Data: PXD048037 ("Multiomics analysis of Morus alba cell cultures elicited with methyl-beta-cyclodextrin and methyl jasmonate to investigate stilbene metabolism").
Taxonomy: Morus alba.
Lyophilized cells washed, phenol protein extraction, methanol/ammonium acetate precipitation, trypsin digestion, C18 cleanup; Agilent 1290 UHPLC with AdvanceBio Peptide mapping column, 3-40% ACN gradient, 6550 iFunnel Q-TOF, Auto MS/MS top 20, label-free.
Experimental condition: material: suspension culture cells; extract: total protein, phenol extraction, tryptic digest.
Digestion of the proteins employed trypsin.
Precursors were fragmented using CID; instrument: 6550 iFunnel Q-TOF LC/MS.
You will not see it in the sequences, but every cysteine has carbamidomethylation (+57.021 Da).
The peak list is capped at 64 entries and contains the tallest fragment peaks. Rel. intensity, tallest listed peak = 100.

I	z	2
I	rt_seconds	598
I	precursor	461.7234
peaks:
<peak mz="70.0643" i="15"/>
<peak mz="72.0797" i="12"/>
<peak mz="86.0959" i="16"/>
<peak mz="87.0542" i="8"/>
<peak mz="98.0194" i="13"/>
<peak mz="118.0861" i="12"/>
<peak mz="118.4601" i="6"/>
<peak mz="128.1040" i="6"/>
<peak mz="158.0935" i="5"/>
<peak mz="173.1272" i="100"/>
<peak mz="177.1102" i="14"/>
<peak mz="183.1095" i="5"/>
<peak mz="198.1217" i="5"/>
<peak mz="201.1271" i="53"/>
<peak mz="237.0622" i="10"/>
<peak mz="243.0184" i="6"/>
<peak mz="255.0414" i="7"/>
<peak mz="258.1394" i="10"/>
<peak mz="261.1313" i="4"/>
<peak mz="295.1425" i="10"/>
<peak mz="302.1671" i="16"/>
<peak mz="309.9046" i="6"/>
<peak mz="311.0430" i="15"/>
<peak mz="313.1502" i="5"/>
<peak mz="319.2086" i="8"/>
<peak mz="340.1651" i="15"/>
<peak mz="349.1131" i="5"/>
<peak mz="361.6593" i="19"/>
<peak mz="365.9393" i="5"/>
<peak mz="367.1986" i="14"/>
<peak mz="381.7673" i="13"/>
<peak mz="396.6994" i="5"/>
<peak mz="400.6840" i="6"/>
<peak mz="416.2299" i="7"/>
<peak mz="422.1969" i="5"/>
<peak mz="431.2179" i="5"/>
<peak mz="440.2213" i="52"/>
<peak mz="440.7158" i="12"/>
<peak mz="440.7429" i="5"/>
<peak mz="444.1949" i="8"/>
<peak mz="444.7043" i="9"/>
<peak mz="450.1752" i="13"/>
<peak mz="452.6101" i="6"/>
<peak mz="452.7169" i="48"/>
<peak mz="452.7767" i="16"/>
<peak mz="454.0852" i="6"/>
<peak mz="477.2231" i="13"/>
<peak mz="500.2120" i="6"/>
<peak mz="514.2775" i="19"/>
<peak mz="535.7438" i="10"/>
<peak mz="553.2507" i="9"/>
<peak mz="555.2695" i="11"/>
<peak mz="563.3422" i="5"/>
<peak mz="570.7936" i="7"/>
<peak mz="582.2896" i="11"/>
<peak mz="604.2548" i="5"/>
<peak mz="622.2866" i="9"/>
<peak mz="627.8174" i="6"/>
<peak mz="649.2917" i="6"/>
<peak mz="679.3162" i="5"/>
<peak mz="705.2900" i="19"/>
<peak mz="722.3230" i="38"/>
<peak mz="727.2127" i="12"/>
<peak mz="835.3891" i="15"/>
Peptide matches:
  SLTK(carb)DCR [70%]
Observed mass: 921.432 Da
Fragment assignments: [(173.1272, "a2"), (201.1271, "b2"), (452.7169, "precursor-H2O^2+"), (722.3230, "y5"), (705.2900, "y5-NH3"), (361.6593, "y5^2+"), (86.0959, "imm L/I"), (302.1671, "b3"), (450.1752, "y3"), (183.1095, "b2-H2O"), (604.2548, "y4-NH3"), (158.0935, "y1-NH3")]